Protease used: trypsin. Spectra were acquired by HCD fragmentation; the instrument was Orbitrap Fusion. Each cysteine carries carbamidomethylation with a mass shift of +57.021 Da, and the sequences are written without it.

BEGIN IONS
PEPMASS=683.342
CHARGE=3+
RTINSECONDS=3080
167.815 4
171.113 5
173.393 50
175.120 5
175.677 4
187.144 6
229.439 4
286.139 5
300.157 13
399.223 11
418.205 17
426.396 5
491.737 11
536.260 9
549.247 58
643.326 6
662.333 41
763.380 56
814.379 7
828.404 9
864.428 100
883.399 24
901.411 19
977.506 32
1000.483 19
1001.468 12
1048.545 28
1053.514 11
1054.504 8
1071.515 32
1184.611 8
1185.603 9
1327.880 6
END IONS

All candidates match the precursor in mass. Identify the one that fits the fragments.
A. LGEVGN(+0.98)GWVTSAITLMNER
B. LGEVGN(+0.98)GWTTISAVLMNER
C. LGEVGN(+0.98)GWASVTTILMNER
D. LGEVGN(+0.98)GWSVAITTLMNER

It's D: LGEVGN(+0.98)GWSVAITTLMNER. Matched b and y ions by option: 9 for A, 8 for B, 10 for C and 16 for D.

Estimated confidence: 95%
Fragment annotation: 864.428 -> y7 | 549.247 -> y4 | 763.380 -> y6 | 662.333 -> y5 | 1071.515 -> b11 | 977.506 -> y8 | 1048.545 -> y9 | 883.399 -> b9-H2O | 1000.483 -> b10 | 901.411 -> b9 | 418.205 -> y3 | 300.157 -> b3 | 399.223 -> b4 | 1053.514 -> b11-H2O | 1054.504 -> b11-NH3 | 1184.611 -> b12 | 814.379 -> b8 | 175.120 -> y1 | 286.139 -> int(GEV) | 171.113 -> b2